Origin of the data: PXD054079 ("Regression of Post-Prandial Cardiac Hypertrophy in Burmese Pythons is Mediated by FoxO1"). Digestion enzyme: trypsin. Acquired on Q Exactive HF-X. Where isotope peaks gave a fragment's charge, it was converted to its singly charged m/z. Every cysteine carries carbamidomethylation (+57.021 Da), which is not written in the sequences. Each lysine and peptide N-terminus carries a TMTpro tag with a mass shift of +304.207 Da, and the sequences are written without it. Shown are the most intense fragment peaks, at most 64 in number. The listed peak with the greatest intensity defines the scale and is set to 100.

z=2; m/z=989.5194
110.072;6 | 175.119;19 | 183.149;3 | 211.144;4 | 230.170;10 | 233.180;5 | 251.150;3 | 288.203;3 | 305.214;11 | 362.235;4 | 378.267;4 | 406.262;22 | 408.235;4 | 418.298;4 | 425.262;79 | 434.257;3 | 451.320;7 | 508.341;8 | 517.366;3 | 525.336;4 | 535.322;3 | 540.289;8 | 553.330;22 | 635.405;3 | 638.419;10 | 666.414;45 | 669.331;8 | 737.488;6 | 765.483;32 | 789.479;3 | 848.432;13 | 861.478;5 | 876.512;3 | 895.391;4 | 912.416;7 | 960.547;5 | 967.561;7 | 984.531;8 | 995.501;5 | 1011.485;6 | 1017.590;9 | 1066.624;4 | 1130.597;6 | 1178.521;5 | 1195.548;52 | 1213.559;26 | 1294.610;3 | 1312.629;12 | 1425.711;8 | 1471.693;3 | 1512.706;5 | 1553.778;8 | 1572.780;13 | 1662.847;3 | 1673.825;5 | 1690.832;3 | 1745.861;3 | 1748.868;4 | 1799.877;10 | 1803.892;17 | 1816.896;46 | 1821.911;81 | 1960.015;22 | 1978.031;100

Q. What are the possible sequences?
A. TFLVW[+15.9949]VNEEDHLR (confidence 90%)

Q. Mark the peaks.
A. 175.119: y1 | 288.203: y2 | 425.262: y3 | 540.289: y4 | 669.331: y5 | 912.416: y7 | 1011.485: y8 | 1213.559: y9 | 1312.629: y10 | 1425.711: y11 | 1572.780: y12 | 406.262: b1 | 553.330: b2 | 666.414: b3 | 765.483: b4 | 967.561: b5 | 1066.624: b6 | 1553.778: b10 | 1690.832: b11 | 408.235: y3-NH3 | 895.391: y7-NH3 | 1195.548: y9-H2O | 1294.610: y10-H2O | 535.322: b2-H2O | 1673.825: b11-NH3 | 378.267: a1 | 525.336: a2 | 638.419: a3 | 737.488: a4 | 1662.847: a11 | 1978.031: p | 251.150: HL internal | 110.072: imm(H) | 305.214: whole tag

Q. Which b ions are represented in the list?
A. b1, b2, b3, b4, b5, b6, b10 and b11.

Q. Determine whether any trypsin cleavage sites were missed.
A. Zero missed sites.